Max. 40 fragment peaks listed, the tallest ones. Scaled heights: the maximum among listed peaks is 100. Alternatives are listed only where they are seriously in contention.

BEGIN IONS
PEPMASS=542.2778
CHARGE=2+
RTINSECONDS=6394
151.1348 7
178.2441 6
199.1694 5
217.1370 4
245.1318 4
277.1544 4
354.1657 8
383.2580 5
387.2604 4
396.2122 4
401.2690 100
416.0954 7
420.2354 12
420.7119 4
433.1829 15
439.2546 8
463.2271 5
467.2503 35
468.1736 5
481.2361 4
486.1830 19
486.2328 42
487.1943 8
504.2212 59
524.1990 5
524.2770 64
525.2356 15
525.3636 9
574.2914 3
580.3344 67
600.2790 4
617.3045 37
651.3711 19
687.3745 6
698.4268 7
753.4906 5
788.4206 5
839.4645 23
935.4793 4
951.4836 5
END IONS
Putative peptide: (pyro)-QELLLANNW
Estimated probability: 99%
Mods: cyclisation to pyroglutamate on the N-terminus | Elemental formula: C50H74N12O15 | Intensity explained: 40% | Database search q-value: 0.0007 | Organism: Homo sapiens | Residues the ladder does not order: Q1-L3, N7-W9
Matched peaks: 433.1829 (y3), 504.2212 (y4), 617.3045 (y5), 354.1657 (b3), 467.2503 (b4), 580.3344 (b5), 651.3711 (b6), 487.1943 (y4-NH3), 600.2790 (y5-NH3), 439.2546 (a4)

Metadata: The sample was taken from Homo sapiens. Experimental condition: material: CD34-enriched hematopoietic progenitor cells from mobilized blood; clinical group: benign (no hematological malignancy); extract: HLA class I peptides (W6/32 immunoaffinity); method: nano-LC-MS/MS, Orbitrap Fusion Lumos, CID, positive. Keep in mind that nobody digested this sample with a protease before measuring it. Precursor fragmentation: CID.